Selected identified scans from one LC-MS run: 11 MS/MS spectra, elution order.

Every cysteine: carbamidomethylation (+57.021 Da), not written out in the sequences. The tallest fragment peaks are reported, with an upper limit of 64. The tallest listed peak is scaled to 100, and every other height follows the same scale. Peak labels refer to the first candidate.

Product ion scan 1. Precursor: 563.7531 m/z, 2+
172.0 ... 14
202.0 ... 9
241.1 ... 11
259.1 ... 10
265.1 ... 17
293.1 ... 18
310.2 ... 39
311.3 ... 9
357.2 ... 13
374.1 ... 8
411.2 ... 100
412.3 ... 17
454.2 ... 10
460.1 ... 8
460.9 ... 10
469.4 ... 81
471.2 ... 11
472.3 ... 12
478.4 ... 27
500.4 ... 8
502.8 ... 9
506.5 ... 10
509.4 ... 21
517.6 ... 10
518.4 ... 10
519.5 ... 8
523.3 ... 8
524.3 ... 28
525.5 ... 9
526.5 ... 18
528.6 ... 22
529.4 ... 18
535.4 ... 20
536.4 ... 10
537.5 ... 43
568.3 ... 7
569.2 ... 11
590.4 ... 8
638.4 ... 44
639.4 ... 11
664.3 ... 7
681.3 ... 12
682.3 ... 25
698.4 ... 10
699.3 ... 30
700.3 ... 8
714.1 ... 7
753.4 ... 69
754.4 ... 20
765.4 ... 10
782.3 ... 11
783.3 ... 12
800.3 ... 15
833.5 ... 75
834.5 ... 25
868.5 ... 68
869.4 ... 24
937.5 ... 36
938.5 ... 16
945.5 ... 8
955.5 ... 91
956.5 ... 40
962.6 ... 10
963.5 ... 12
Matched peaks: 310.2 y2, 411.2 y3, 524.3 y4, 638.4 y5, 753.4 y6, 868.5 y7, 955.5 y8, 478.4 y8^2, 535.4 y9^2, 172.0 b2, 259.1 b3, 374.1 b4, 241.1 b3-H2O, 357.2 b4-NH3, 471.2 b5-H2O, 699.3 b7-NH3, 800.3 b8-NH3, 963.5 b9-NH3, 412.3 y3 iso1, 525.5 y4 iso1, 639.4 y5 iso1, 700.3 b7-NH3 iso1, 754.4 y6 iso1, 869.4 y7 iso1, 956.5 y8 iso1
Candidates:
- GNSDDNLTYK	very strong
PTMs: none

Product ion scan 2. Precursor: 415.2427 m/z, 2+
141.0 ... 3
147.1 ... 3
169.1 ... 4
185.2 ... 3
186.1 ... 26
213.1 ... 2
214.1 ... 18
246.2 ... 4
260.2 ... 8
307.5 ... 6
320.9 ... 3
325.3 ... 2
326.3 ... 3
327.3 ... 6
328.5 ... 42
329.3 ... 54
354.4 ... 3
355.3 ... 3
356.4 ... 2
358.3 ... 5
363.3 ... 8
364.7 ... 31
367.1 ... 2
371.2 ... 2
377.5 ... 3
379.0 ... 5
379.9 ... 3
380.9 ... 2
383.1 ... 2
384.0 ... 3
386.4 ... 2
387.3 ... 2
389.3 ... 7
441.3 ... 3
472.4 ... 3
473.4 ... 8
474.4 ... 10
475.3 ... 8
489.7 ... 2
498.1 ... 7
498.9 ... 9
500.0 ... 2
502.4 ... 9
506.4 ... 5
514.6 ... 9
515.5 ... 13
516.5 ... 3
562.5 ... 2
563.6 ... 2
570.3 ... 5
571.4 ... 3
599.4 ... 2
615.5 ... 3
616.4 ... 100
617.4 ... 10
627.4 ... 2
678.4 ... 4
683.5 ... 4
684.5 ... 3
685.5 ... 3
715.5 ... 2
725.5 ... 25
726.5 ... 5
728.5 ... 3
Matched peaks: 147.1 y1, 260.2 y2, 389.3 y3, 502.4 y4, 616.4 y5, 715.5 y6, 214.1 b2, 441.3 b4, 570.3 b5, 683.5 b6, 599.4 y5-NH3, 186.1 a2, 617.4 y5 iso1
Candidates:
- NVNLEIK	very strong
PTMs: none

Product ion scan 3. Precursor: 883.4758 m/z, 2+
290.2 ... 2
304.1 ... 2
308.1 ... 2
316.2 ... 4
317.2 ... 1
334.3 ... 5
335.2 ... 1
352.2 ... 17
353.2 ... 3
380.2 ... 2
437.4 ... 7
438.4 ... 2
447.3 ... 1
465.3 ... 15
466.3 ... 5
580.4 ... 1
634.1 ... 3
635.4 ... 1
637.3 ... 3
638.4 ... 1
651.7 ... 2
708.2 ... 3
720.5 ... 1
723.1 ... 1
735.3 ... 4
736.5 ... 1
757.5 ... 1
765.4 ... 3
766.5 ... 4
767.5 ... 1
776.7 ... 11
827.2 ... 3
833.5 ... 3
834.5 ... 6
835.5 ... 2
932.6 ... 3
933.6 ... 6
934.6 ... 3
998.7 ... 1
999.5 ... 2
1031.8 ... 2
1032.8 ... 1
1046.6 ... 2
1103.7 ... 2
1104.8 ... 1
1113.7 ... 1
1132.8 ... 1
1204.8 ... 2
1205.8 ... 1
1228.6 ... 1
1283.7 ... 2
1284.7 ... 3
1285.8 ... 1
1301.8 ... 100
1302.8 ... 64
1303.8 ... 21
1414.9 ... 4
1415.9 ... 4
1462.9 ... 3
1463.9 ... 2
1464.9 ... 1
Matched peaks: 304.1 y2, 735.3 y6, 834.5 y7, 933.6 y8, 1046.6 y9, 1103.7 y10, 1301.8 y12, 1414.9 y13, 776.7 y14^2, 827.2 y15^2, 352.2 b3, 465.3 b4, 720.5 b7, 833.5 b8, 932.6 b9, 1031.8 b10, 1462.9 b14, 1283.7 y12-H2O, 1284.7 y12-NH3, 334.3 b3-H2O, 447.3 b4-H2O, 437.4 a4, 353.2 b3 iso1, 466.3 b4 iso1, 736.5 y6 iso1, 835.5 y7 iso1, 934.6 y8 iso1, 1032.8 b10 iso1, 1104.8 y10 iso1, 1285.8 y12-NH3 iso1, 1302.8 y12 iso1, 1415.9 y13 iso1, 1463.9 b14 iso1
Candidates:
- ITHIPTGIVVTSQDER	very strong
PTMs: none

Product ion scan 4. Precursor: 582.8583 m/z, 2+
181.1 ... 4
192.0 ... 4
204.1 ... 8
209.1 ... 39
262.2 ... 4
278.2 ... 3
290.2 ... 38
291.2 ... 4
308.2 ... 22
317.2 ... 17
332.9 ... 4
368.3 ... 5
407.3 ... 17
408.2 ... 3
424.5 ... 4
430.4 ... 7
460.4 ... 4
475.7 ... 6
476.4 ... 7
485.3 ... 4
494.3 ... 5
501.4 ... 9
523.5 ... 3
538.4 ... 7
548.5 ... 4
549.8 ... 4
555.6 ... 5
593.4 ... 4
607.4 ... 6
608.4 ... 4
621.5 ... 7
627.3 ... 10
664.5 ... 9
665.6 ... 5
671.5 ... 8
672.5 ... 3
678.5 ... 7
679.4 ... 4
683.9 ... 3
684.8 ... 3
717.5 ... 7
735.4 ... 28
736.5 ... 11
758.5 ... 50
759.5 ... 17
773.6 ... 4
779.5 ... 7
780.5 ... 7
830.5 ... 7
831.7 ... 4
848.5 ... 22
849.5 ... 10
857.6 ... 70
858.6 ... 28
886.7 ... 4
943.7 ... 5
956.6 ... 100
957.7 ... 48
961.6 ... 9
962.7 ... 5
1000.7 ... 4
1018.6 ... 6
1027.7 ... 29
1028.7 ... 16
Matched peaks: 204.1 y2, 317.2 y3, 430.4 y4, 501.4 y5, 671.5 y7, 758.5 y8, 857.6 y9, 956.6 y10, 1027.7 y11, 209.1 b2, 308.2 b3, 407.3 b4, 494.3 b5, 593.4 b6, 664.5 b7, 735.4 b8, 848.5 b9, 961.6 b10, 1018.6 b11, 290.2 b3-H2O, 476.4 b5-H2O, 717.5 b8-H2O, 830.5 b9-H2O, 943.7 b10-H2O, 181.1 a2, 408.2 b4 iso1, 665.6 b7 iso1, 672.5 y7 iso1, 736.5 b8 iso1, 759.5 y8 iso1, 849.5 b9 iso1, 858.6 y9 iso1, 957.7 y10 iso1, 962.7 b10 iso1, 1028.7 y11 iso1
Candidates:
- HAVVSVAAILGK	very strong
PTMs: none

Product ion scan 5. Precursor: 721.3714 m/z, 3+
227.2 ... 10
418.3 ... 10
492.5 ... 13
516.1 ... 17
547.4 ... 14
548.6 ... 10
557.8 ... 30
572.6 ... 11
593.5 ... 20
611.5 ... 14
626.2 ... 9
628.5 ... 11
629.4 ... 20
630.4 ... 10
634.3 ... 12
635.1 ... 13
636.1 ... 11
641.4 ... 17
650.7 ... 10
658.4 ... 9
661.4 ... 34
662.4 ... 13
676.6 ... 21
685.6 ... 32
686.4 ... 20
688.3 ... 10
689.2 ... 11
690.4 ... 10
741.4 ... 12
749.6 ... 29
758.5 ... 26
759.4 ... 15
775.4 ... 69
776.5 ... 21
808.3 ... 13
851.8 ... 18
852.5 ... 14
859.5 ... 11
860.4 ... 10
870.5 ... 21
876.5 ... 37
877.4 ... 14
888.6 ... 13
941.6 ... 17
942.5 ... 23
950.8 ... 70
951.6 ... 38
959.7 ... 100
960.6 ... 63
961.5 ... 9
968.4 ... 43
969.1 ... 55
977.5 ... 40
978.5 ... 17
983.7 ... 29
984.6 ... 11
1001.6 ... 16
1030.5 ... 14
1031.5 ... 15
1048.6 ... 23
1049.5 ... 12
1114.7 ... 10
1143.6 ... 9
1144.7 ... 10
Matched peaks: 418.3 y3, 547.4 y4, 661.4 y5, 775.4 y6, 876.5 y7, 977.5 y8, 1048.6 y9, 688.3 y12^2, 968.4 y18^2, 227.2 b2, 629.4 b6, 686.4 b7, 888.6 b9, 1001.6 b10, 1114.7 b11, 557.8 b11^2, 593.5 b12^2, 1030.5 y9-H2O, 1031.5 y9-NH3, 1143.6 y10-H2O, 870.5 b9-H2O, 492.5 b10-H2O^2, 635.1 b13-H2O^2, 685.6 b14-H2O^2, 658.4 a7, 630.4 b6 iso1, 662.4 y5 iso1, 776.5 y6 iso1, 877.4 y7 iso1, 978.5 y8 iso1, 1049.5 y9 iso1
Candidates:
- LISESVGTTLIATTNNENER	very strong
PTMs: none

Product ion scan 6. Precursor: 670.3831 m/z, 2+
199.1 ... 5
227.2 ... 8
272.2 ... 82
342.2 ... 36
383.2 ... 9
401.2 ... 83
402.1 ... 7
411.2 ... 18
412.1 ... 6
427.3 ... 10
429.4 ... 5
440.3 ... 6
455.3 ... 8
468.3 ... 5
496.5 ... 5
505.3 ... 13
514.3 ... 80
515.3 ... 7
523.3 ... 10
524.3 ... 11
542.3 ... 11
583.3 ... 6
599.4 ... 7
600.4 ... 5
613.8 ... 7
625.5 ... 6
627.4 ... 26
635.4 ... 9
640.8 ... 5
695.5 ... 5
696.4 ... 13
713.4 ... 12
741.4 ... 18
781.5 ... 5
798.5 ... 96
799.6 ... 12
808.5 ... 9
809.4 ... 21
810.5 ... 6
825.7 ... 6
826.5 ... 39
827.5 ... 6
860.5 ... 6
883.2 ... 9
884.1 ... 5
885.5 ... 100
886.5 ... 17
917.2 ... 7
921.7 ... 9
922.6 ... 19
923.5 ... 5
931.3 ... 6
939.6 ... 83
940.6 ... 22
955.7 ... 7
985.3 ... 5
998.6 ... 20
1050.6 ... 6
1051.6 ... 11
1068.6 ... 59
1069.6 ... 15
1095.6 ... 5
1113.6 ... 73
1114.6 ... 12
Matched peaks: 272.2 y2, 401.2 y3, 514.3 y4, 627.4 y5, 741.4 y6, 798.5 y7, 885.5 y8, 998.6 y9, 1113.6 y10, 613.8 y11^2, 227.2 b2, 342.2 b3, 455.3 b4, 542.3 b5, 599.4 b6, 713.4 b7, 826.5 b8, 939.6 b9, 1068.6 b10, 383.2 y3-H2O, 1095.6 y10-H2O, 524.3 b5-H2O, 695.5 b7-H2O, 696.4 b7-NH3, 808.5 b8-H2O, 809.4 b8-NH3, 922.6 b9-NH3, 1050.6 b10-H2O, 1051.6 b10-NH3, 427.3 a4, 402.1 y3 iso1, 515.3 y4 iso1, 799.6 y7 iso1, 810.5 b8-NH3 iso1, 827.5 b8 iso1, 886.5 y8 iso1, 923.5 b9-NH3 iso1, 940.6 b9 iso1, 1069.6 b10 iso1, 1114.6 y10 iso1
Candidates:
- IIDLSGNIIEPR	very strong
PTMs: none

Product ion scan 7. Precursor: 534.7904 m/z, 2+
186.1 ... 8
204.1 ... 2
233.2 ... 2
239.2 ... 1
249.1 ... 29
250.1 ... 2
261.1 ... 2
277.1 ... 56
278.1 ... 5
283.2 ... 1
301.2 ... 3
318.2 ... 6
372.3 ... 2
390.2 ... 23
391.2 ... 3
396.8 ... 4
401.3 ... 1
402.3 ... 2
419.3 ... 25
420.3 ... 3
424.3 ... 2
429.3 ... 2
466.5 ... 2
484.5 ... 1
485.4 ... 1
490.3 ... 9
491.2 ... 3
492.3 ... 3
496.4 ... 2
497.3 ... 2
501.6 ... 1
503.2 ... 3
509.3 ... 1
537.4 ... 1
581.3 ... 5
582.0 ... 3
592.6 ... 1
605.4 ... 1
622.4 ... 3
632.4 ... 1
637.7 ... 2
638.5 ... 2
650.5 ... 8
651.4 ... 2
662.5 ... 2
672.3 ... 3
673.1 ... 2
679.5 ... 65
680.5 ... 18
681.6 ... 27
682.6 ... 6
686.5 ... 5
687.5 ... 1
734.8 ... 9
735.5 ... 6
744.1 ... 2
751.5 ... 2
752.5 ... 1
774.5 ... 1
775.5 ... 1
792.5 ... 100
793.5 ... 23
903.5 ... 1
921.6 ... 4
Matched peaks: 204.1 y2, 318.2 y3, 419.3 y4, 679.5 y6, 792.5 y7, 396.8 y7^2, 921.6 y8, 277.1 b2, 390.2 b3, 650.5 b5, 751.5 b6, 186.1 y2-H2O, 301.2 y3-NH3, 402.3 y4-NH3, 249.1 a2, 622.4 a5, 391.2 b3 iso1, 420.3 y4 iso1, 651.4 b5 iso1, 680.5 y6 iso1, 752.5 b6 iso1, 793.5 y7 iso1
Candidates:
- FELFITNGK	very strong
PTMs: none

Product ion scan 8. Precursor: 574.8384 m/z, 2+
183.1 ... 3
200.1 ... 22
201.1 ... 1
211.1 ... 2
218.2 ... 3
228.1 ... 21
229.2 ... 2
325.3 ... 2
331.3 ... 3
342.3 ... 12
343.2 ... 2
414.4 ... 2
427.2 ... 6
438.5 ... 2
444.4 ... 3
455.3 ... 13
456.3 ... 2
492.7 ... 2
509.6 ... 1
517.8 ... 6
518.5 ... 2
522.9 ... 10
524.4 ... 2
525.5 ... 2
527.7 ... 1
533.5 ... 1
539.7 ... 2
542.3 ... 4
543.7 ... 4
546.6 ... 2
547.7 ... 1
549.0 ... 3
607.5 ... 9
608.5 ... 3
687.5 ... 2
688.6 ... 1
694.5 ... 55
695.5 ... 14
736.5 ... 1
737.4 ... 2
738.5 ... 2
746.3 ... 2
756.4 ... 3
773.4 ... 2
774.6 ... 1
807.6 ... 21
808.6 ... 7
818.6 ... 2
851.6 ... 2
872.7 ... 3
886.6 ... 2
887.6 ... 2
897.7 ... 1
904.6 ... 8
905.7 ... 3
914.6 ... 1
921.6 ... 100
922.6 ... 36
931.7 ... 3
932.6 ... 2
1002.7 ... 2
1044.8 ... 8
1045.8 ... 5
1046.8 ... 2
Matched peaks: 218.2 y2, 331.3 y3, 444.4 y4, 607.5 y5, 694.5 y6, 807.6 y7, 921.6 y8, 517.8 y9^2, 228.1 b2, 342.3 b3, 455.3 b4, 542.3 b5, 931.7 b8, 1002.7 b9, 904.6 y8-NH3, 211.1 b2-NH3, 524.4 b5-H2O, 525.5 b5-NH3, 200.1 a2 or y2-H2O, 456.3 b4 iso1, 608.5 y5 iso1, 695.5 y6 iso1, 808.6 y7 iso1, 905.7 y8-NH3 iso1, 922.6 y8 iso1
Candidates:
- NINISYLLAK	very strong
PTMs: none

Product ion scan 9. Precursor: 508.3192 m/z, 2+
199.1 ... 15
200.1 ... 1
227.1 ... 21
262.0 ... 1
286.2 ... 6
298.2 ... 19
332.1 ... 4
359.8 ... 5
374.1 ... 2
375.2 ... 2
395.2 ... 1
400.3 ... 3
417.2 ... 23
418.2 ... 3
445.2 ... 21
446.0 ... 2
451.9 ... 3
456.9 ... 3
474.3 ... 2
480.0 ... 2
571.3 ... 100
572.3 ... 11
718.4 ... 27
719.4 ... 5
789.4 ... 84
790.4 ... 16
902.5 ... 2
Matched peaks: 375.2 y3, 474.3 y4, 571.3 y5, 286.2 y5^2, 718.4 y6, 359.8 y6^2, 789.4 y7, 902.5 y8, 451.9 y8^2, 227.1 b2, 298.2 b3, 445.2 b4, 199.1 a2, 417.2 a4, 446.0 b4 iso1, 572.3 y5 iso1, 719.4 y6 iso1, 790.4 y7 iso1
Candidates:
- LLAFPVLSR	very strong
PTMs: none

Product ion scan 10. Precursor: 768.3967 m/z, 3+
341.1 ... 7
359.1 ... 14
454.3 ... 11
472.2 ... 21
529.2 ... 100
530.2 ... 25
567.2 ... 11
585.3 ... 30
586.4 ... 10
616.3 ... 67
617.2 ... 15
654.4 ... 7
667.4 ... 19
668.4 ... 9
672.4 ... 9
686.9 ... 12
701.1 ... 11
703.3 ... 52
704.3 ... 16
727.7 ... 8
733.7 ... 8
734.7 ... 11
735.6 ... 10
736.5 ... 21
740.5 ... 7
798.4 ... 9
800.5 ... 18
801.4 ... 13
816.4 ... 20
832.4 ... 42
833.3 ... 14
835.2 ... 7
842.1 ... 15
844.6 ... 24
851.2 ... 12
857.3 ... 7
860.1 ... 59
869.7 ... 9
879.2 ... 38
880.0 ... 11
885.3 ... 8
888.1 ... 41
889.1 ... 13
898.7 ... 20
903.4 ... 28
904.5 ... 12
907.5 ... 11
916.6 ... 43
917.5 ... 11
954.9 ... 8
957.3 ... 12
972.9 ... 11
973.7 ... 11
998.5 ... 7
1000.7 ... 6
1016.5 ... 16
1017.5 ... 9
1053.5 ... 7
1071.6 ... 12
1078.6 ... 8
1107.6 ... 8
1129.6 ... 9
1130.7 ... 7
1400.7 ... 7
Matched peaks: 529.2 y4, 616.3 y5, 703.3 y6, 832.4 y7, 903.4 y8, 1016.5 y9, 816.4 y15^2, 860.1 y16^2, 916.6 y17^2, 972.9 y18^2, 359.1 b4, 472.2 b5, 585.3 b6, 672.4 b7, 800.5 b8, 857.3 b9, 1071.6 b11, 1400.7 b14, 701.1 b14^2, 736.5 b15^2, 844.6 b17^2, 888.1 b18^2, 885.3 y8-H2O, 998.5 y9-H2O, 907.5 y17-H2O^2, 341.1 b4-H2O, 454.3 b5-H2O, 567.2 b6-H2O, 654.4 b7-H2O, 1053.5 b11-H2O, 879.2 b18-H2O^2, 530.2 y4 iso1, 586.4 b6 iso1, 617.2 y5 iso1, 704.3 y6 iso1, 833.3 y7 iso1, 904.5 y8 iso1, 1017.5 y9 iso1
Candidates:
- SSLAIISQGTISEIAESSPEQR	very strong
PTMs: none

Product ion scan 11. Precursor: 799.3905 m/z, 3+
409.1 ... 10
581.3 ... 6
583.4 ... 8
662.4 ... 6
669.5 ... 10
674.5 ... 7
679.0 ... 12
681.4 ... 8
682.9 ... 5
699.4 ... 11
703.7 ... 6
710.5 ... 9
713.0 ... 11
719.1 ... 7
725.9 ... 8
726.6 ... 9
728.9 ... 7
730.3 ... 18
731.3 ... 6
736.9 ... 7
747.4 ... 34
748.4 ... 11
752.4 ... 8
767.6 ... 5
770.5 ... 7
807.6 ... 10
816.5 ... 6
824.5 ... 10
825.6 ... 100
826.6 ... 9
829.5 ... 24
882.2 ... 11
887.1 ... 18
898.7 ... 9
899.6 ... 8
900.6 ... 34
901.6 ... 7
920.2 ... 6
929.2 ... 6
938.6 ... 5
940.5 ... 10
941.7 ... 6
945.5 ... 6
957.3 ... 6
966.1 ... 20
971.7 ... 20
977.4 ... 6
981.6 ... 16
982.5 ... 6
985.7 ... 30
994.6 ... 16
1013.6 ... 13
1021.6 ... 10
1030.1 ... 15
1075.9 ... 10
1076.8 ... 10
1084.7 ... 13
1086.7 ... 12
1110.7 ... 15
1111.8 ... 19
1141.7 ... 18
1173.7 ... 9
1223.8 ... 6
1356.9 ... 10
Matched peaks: 409.1 y3, 710.5 y6, 981.6 y9, 1110.7 y10, 1223.8 y11, 882.2 y16^2, 747.4 b6, 1173.7 b10, 736.9 b13^2, 994.6 b18^2, 1111.8 b20^2, 807.6 y7-H2O, 940.5 b8-NH3, 929.2 b17-H2O^2, 985.7 b18-H2O^2, 825.6 y7 or y15^2, 748.4 b6 iso1, 941.7 b8-NH3 iso1, 982.5 y9 iso1
Candidates:
- FNNEEIPLSEIEGVDSTIYAR	strong
PTMs: none

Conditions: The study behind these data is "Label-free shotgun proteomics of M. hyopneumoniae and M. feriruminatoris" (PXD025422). Species listed for the study: Mesomycoplasma hyopneumoniae 232 and Mycoplasma feriruminatoris. Proteolysis: trypsin. The spectra come from LTQ Orbitrap Velos, and fragmentation was by CID. Low-resolution MS/MS; allow 0.5 m/z on fragment masses.